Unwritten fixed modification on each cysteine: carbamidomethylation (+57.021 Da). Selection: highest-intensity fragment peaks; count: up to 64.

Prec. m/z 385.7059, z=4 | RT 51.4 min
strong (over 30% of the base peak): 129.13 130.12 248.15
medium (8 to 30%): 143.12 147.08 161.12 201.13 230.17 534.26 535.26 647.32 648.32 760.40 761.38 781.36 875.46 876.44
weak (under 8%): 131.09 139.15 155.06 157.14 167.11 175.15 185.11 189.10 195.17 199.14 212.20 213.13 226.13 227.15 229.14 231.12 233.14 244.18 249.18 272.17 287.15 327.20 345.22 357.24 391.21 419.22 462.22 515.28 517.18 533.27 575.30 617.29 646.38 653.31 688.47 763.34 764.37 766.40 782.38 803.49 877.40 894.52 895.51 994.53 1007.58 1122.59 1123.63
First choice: STTKDLLFRDDTK (confidence 99%)
Mods: none | Formula: C66H110N18O24 | Theoretical neutral mass: 1538.7940 Da | Error: +0.3 ppm | Matched intensity: 47% | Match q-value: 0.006 | Source protein: Serotransferrin (Tf, Q921I1) | Protein's organism: Mus musculus | Neutral mass: 1538.794 Da | Residues the ladder does not order: S1-T2, T3-K4, F8-D11
Annotation: y1-H2O (129.13); y1 (147.08); a2 (161.12); b2 (189.10); y2-H2O (230.17); y2 (248.15); b3-H2O (272.17); y3-H2O (345.22); y6++ (391.21); b5-H2O (515.28); b5 (533.27); b6 (646.38); b11++ (647.32); y6-H2O (763.34); y6-NH3 (764.37); y6 (781.36); y6 iso1 (782.38); y7 (894.52); y7 iso1 (895.51); y8 (1007.58); y9 (1122.59); y9 iso1 (1123.63)

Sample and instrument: The analysed material came from Mus musculus. Cleaved with trypsin. The fragment scans are low resolution (about ±0.5 m/z).